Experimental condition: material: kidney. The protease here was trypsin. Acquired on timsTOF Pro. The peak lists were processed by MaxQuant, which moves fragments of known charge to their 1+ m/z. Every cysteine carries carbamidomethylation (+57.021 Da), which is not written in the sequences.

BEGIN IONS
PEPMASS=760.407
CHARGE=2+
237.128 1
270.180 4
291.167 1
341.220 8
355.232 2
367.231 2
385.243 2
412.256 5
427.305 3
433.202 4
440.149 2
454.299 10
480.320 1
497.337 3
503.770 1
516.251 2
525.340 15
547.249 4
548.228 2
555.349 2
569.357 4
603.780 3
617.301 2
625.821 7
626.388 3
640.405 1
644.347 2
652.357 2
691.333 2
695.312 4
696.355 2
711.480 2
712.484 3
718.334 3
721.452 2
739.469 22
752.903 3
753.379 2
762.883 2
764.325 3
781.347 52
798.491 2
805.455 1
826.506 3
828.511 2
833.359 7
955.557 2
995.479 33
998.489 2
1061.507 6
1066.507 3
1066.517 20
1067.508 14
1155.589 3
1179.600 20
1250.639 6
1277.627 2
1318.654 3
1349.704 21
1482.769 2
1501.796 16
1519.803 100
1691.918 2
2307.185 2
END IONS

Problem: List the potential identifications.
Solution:
1. GIVALAK[+86.0368]SFNEER (0.90)

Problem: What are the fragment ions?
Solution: parent (1519.80) | y6 (781.35) | y7 (995.48) | b7 (739.47) | y11 (1349.70) | y9 (1179.60) | y8 (1066.52) | b6 (525.34) | b5 (454.30) | b4 (341.22) | y10++ (625.82) | y10 (1250.64) | b3 (270.18) | y4 (547.25) | y3 (433.20) | b8 (826.51) | y6-NH3 (764.33) | b9-H2O (955.56) | b7-H2O (721.45) | internal VALA (355.23) | a7 (711.48) | y10-NH3++ (617.30)

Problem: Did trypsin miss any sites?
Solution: Zero.

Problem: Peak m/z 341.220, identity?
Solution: m/z 341.220 represents b4, namely the first 4 residues (GIVA), charge 1+.

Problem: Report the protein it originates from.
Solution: Aldo-keto reductase family 1 member C18 (Akr1c18, Q8K023), residues 264 to 276.

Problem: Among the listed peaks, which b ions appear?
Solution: b3, b4, b5, b6, b7 and b8.